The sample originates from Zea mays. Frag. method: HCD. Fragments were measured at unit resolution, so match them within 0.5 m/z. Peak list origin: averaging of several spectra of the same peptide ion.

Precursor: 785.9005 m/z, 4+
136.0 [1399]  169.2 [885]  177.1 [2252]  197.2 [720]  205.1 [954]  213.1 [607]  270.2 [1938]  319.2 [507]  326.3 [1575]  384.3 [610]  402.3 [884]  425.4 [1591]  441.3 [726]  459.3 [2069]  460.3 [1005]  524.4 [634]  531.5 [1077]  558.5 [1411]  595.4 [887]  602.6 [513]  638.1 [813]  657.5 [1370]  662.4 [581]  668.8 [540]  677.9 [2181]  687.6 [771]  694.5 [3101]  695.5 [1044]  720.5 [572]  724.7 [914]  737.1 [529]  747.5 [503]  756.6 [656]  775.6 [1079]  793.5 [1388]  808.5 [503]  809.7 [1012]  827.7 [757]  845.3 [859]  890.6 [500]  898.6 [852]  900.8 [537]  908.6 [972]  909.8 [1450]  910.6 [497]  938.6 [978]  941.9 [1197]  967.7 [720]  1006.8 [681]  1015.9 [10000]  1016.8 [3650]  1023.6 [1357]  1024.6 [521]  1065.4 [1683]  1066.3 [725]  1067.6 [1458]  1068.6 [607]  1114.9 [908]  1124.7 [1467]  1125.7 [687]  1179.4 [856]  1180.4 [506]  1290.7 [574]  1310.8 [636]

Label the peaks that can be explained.
402.3 -> y4+, 459.3 -> y5+, 558.5 -> y6+, 657.5 -> y7+, 756.6 -> y8+, 827.7 -> y9+, 898.6 -> y10+, 1310.8 -> y14+, 724.7 -> y15++, 809.7 -> y17++, 845.3 -> y18++, 909.8 -> y19++, 1015.9 -> y21++, 1065.4 -> y22++, 1114.9 -> y23++, 1179.4 -> y24++, 941.9 -> y29+++, 205.1 -> b2+, 319.2 -> b3+, 384.3 -> y4-H2O+, 441.3 -> y5-H2O+, 1006.8 -> y21-H2O++, 177.1 -> a2+

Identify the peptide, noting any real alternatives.
GFNPGDPVEVVPDEAGLHGAHFAAVVVGPSAK - very strong

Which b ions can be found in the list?
b2 and b3.

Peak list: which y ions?
y4, y5, y6, y7, y8, y9, y10, y14, y15, y17, y18, y19, y21, y22, y23, y24 and y29.

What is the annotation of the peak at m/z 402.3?
The peak at m/z 402.3 is y4+: the last 4 residues (PSAK), charge 1+.

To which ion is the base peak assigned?
m/z 1015.9 is identified as y21++, representing the last 21 residues (PDEAGLHGAHFAAVVVGPSAK), charge 2+.